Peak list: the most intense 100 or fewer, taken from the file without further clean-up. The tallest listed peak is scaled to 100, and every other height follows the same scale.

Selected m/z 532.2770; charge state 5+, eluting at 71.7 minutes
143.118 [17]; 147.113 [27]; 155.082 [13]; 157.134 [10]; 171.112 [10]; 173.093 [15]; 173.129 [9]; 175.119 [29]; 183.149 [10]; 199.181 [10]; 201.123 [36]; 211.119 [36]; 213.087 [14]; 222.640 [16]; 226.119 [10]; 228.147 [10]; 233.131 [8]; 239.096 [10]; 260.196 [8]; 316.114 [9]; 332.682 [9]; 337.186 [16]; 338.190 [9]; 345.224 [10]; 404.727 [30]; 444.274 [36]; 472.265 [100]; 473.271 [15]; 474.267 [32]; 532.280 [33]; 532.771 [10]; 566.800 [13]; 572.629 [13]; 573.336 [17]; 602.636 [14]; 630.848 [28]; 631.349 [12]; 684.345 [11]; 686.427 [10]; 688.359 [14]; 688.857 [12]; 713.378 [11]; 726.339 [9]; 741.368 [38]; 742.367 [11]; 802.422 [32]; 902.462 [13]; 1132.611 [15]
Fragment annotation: 143.118 -> int. GL-CO; 147.113 -> y1; 171.112 -> int. GL; 211.119 -> b2-NH3; 213.087 -> int. PD; 228.147 -> b2; 260.196 -> y2; 316.114 -> int. AED; 444.274 -> a4; 472.265 -> b4; 473.271 -> b4 M+1; 532.280 -> precursor^5; 566.800 -> y10++; 630.848 -> y11++; 631.349 -> y11++ M+1; 684.345 -> b6; 688.359 -> y12++; 688.857 -> y12++ M+1; 713.378 -> a7; 741.368 -> b7; 742.367 -> b7 M+1; 802.422 -> y14++; 902.462 -> y16++; 1132.611 -> y10
Rank 1: ARPFPDGLAEDIDKGEVSSRQELK (90%)
Chemical formula: C114H185N33O40
Calculated mass: 2656.3457 Da
Precursor error: +1.1 ppm
Explained intensity: 60%
Bonds covered: 11 of 23
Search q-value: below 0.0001
Protein: Elongation factor 2 (EEF2, A0A3Q2IB08)
Residues: 606-629
Precursor neutral mass: 2656.349 Da

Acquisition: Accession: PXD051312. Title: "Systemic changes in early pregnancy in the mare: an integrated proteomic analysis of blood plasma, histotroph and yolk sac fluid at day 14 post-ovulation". Species of origin: Equus caballus. Digested with trypsin. Fragment ions were generated by HCD.